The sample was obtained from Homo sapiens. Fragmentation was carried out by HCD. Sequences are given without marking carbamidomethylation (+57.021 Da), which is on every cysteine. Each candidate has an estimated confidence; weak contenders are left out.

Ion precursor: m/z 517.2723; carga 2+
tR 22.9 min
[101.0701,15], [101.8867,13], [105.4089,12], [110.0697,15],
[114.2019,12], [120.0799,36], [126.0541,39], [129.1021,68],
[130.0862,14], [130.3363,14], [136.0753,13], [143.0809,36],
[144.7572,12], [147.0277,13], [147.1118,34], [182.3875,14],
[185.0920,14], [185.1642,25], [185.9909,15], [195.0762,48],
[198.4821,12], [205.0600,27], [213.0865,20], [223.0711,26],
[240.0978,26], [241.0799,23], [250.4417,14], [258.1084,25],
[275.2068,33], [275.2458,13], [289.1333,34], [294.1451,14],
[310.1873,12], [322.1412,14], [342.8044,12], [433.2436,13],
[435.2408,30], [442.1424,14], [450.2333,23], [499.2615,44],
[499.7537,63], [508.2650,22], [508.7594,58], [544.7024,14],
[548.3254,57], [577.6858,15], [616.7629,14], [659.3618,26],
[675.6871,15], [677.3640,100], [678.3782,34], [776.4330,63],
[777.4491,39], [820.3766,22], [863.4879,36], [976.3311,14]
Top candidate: (+42.01)-QSVELCKK
How sure: confident
Theoretical neutral mass: 1032.5274 Da
Precursor mass error: +2.6 ppm
Backbone bonds with an ion: 6 of 7
Precursor neutral mass: 1032.530 Da
Order not shown by the fragments: Q1-S2
Ions assigned:
- y5, 677.3640
- y1-H2O, 129.1021
- y6, 776.4330
- p-NH3++, 508.7594
- y4, 548.3254
- a1, 143.0809
- y1, 147.1118
- y2, 275.2068
- y3, 435.2408
- b2-H2O, 240.0978
- y5-H2O, 659.3618
- b2, 258.1084
- b2-NH3, 241.0799
- p-H2O++, 508.2650
- immonium Q, 101.0701
- y1-NH3, 130.0862